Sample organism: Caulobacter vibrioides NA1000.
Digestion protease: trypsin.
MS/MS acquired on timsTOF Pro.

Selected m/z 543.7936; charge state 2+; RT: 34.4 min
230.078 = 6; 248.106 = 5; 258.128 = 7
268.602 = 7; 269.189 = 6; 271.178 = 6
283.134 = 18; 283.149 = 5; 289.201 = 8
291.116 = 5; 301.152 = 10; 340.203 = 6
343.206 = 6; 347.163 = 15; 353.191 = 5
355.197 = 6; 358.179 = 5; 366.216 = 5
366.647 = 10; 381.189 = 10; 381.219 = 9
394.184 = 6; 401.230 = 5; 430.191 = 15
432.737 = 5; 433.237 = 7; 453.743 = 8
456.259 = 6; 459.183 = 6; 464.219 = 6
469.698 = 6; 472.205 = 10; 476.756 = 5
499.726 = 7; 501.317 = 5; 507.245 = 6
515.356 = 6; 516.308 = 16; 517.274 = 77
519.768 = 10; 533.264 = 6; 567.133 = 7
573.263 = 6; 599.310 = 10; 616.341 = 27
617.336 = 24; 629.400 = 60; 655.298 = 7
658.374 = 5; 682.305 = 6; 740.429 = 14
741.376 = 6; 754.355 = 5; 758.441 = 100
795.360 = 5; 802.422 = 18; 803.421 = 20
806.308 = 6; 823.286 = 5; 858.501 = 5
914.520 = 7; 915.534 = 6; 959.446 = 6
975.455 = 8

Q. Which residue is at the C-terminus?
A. R, that is, arginine.

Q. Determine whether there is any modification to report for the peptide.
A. No.

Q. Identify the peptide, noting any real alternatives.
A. GDGVELEVIR
Est. probability: 99%

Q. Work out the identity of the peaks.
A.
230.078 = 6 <b_3>; 248.106 = 5 <none>; 258.128 = 7 <none>
268.602 = 7 <none>; 269.189 = 6 <none>; 271.178 = 6 <y_2-NH3>
283.134 = 18 <none>; 283.149 = 5 <none>; 289.201 = 8 <none>
291.116 = 5 <none>; 301.152 = 10 <none>; 340.203 = 6 <none>
343.206 = 6 <none>; 347.163 = 15 <none>; 353.191 = 5 <none>
355.197 = 6 <none>; 358.179 = 5 <none>; 366.216 = 5 <none>
366.647 = 10 <none>; 381.189 = 10 <none>; 381.219 = 9 <none>
394.184 = 6 <none>; 401.230 = 5 <none>; 430.191 = 15 <none>
432.737 = 5 <none>; 433.237 = 7 <none>; 453.743 = 8 <none>
456.259 = 6 <none>; 459.183 = 6 <none>; 464.219 = 6 <none>
469.698 = 6 <none>; 472.205 = 10 <none>; 476.756 = 5 <none>
499.726 = 7 <none>; 501.317 = 5 <none>; 507.245 = 6 <none>
515.356 = 6 <none>; 516.308 = 16 <y_4>; 517.274 = 77 <none>
519.768 = 10 <none>; 533.264 = 6 <none>; 567.133 = 7 <none>
573.263 = 6 <none>; 599.310 = 10 <none>; 616.341 = 27 <none>
617.336 = 24 <none>; 629.400 = 60 <y_5>; 655.298 = 7 <none>
658.374 = 5 <none>; 682.305 = 6 <b_7-H2O>; 740.429 = 14 <y_6-H2O>
741.376 = 6 <none>; 754.355 = 5 <none>; 758.441 = 100 <y_6>
795.360 = 5 <none>; 802.422 = 18 <none>; 803.421 = 20 <none>
806.308 = 6 <none>; 823.286 = 5 <none>; 858.501 = 5 <none>
914.520 = 7 <y_8>; 915.534 = 6 <none>; 959.446 = 6 <none>
975.455 = 8 <none>

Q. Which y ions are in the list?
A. y4, y5, y6 and y8.